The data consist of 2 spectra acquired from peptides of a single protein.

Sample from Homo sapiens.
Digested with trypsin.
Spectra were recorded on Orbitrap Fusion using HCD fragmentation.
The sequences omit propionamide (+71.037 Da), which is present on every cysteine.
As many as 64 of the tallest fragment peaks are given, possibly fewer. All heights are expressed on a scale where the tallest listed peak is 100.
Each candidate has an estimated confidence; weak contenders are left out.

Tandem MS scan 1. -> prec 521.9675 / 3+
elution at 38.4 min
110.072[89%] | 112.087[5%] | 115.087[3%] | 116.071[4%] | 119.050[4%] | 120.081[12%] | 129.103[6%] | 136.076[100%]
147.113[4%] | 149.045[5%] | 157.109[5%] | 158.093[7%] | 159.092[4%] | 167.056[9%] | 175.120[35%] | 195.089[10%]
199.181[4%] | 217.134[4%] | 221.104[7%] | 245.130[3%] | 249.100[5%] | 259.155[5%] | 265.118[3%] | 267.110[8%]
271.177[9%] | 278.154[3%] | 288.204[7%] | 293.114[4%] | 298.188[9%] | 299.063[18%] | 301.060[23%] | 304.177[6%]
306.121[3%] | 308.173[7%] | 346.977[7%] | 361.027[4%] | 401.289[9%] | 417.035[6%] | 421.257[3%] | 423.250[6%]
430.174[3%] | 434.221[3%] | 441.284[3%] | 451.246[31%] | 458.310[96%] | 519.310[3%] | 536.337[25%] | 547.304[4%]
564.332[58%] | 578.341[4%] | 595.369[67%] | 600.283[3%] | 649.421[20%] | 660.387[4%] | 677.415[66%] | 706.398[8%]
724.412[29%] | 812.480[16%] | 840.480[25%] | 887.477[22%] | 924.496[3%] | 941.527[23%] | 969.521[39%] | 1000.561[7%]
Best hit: RFFILYEHGLLR
Confidence: very strong, 99%
Alternative assignments: none
Interpreted peaks:
110.072[89%] imm H | 112.087[5%] imm R-NH3 | 115.087[3%] none | 116.071[4%] none | 119.050[4%] none | 120.081[12%] imm F | 129.103[6%] none | 136.076[100%] imm Y
147.113[4%] none | 149.045[5%] none | 157.109[5%] y1-H2O | 158.093[7%] y1-NH3 | 159.092[4%] none | 167.056[9%] none | 175.120[35%] y1 | 195.089[10%] int. HG
199.181[4%] none | 217.134[4%] none | 221.104[7%] none | 245.130[3%] none | 249.100[5%] int. EH-H2O | 259.155[5%] none | 265.118[3%] int. YE-CO | 267.110[8%] int. EH
271.177[9%] y2-NH3 | 278.154[3%] none | 288.204[7%] y2 | 293.114[4%] int. YE | 298.188[9%] y5++ | 299.063[18%] none | 301.060[23%] none | 304.177[6%] b2
306.121[3%] none | 308.173[7%] int. HGL | 346.977[7%] none | 361.027[4%] none | 401.289[9%] y3 | 417.035[6%] none | 421.257[3%] int. HGLL | 423.250[6%] a3
430.174[3%] int. YEH | 434.221[3%] b3-NH3 | 441.284[3%] y4-NH3 | 451.246[31%] b3 | 458.310[96%] y4 | 519.310[3%] none | 536.337[25%] a4 | 547.304[4%] b4-NH3
564.332[58%] b4 | 578.341[4%] y5-NH3 | 595.369[67%] y5 | 600.283[3%] none | 649.421[20%] a5 | 660.387[4%] b5-NH3 | 677.415[66%] b5 | 706.398[8%] y6-H2O
724.412[29%] y6 | 812.480[16%] a6 | 840.480[25%] b6 | 887.477[22%] y7 | 924.496[3%] none | 941.527[23%] a7 | 969.521[39%] b7 | 1000.561[7%] y8

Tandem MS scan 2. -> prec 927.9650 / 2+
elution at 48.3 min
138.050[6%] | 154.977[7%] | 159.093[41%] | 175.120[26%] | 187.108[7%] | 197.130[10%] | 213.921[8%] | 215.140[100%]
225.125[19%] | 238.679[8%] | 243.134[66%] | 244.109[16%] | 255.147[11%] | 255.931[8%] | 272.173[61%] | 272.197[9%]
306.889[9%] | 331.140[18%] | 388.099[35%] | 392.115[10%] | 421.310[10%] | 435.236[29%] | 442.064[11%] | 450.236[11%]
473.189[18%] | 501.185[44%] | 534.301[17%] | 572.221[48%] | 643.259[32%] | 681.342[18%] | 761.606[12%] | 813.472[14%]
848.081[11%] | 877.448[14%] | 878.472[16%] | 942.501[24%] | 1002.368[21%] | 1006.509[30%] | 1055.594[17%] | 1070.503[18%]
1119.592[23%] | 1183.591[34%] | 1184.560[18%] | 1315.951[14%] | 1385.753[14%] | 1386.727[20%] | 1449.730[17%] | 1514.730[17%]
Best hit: EIVSGWLEM[Oxidation]LM[Oxidation]VYPR
Confidence: very strong, 99%
Alternative assignments: none
Interpreted peaks:
138.050[6%] none | 154.977[7%] none | 159.093[41%] imm W | 175.120[26%] y1 | 187.108[7%] int. VS | 197.130[10%] none | 213.921[8%] none | 215.140[100%] a2
225.125[19%] b2-H2O | 238.679[8%] none | 243.134[66%] b2 | 244.109[16%] int. GW | 255.147[11%] y2-NH3 | 255.931[8%] none | 272.173[61%] y2 | 272.197[9%] none
306.889[9%] none | 331.140[18%] int. SGW | 388.099[35%] none | 392.115[10%] none | 421.310[10%] none | 435.236[29%] y3 | 442.064[11%] none | 450.236[11%] none
473.189[18%] none | 501.185[44%] none | 534.301[17%] y4 | 572.221[48%] none | 643.259[32%] none | 681.342[18%] y5 | 761.606[12%] none | 813.472[14%] none
848.081[11%] none | 877.448[14%] none | 878.472[16%] none | 942.501[24%] none | 1002.368[21%] none | 1006.509[30%] y8-CH4SO | 1055.594[17%] none | 1070.503[18%] y8
1119.592[23%] y9-CH4SO | 1183.591[34%] y9 | 1184.560[18%] none | 1315.951[14%] none | 1385.753[14%] none | 1386.727[20%] none | 1449.730[17%] y12-CH4SO | 1514.730[17%] none

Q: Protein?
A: Myosin phosphatase Rho-interacting protein (MPRIP, Q6WCQ1).

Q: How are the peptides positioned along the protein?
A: RFFILYEHGLLR (72-83), EIVSGWLEMLMVYPR (136-150).

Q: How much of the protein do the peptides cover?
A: The sequence coverage is 27 of 1025 residues, equal to 3%.